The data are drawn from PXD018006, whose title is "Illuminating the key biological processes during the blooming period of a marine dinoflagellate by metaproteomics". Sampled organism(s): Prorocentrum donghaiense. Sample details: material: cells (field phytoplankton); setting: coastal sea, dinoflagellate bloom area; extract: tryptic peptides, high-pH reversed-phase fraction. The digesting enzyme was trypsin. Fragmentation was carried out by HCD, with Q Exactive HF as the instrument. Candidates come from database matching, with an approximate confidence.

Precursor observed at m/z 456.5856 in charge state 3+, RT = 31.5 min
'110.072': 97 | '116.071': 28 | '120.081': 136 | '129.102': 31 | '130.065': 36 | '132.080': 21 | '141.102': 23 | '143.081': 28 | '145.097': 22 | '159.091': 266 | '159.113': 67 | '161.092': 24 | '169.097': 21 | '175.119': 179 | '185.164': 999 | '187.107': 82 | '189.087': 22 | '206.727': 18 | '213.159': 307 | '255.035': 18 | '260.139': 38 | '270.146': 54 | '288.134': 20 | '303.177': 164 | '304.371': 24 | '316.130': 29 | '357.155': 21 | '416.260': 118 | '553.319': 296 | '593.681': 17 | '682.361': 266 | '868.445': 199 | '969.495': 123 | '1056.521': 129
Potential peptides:
1. VLVSTWEHIQR - very high, 99%
Elemental formula: C62H98N18O17
Backbone bonds with an ion: 9 of 10
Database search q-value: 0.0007
Fragment ions: 175.119: y1; 303.177: y2; 416.260: y3; 553.319: y4; 682.361: y5; 868.445: y6; 969.495: y7; 1056.521: y8; 213.159: b2; 185.164: a2; 159.113: int VS-CO; 161.092: int ST-CO; 169.097: int VS-H2O; 187.107: int VS; 189.087: int ST; 260.139: int TW-CO; 288.134: int TW; 316.130: int WE; 110.072: imm H; 159.091: imm W